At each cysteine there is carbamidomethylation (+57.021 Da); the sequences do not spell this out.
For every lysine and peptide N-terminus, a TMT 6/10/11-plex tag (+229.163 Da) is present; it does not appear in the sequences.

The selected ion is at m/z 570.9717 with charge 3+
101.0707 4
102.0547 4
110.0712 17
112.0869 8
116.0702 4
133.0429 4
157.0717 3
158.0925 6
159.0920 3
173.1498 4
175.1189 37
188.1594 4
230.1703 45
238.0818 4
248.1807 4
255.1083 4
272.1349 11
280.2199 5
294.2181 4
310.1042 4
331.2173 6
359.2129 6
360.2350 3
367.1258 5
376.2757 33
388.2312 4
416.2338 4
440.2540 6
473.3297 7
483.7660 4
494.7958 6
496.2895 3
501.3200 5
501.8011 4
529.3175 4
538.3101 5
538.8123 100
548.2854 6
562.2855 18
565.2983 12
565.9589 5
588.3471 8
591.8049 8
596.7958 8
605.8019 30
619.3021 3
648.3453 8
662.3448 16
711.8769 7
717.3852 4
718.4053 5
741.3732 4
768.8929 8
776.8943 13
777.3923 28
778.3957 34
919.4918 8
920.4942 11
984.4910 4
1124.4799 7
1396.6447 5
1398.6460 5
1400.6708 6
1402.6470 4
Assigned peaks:
y1	175.1189
y3	388.2312
y4	501.3200
y5	588.3471
y6	717.3852
y9	1124.4799
b1^2	294.2181
b5^2	562.2855
b6^2	605.8019
b7^2	662.3448
b8^2	711.8769
b9^2	768.8929
y1-17	158.0925
y2-17	272.1349
b6-18^2	596.7958
parent-17^3	565.2983
imm(E)	102.0547
imm(R-17)	112.0869
imm(C(cam))	133.0429
whole tag	230.1703
Match: KCCSESLVNR (prob. 0.99)
PTMs: only the fixed ones; Mass error: -1.5 ppm; Share of listed intensity explained: 37%; Organism: Canis lupus; Cleavage: one end was not made by the enzyme; Order not fixed by the main ion series: C2-S4

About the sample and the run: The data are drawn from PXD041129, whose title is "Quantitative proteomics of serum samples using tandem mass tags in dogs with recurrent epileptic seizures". The origin of the sample is Canis lupus. Sample conditions: material: serum. Proteins were digested with trypsin. MS/MS acquired on Q Exactive.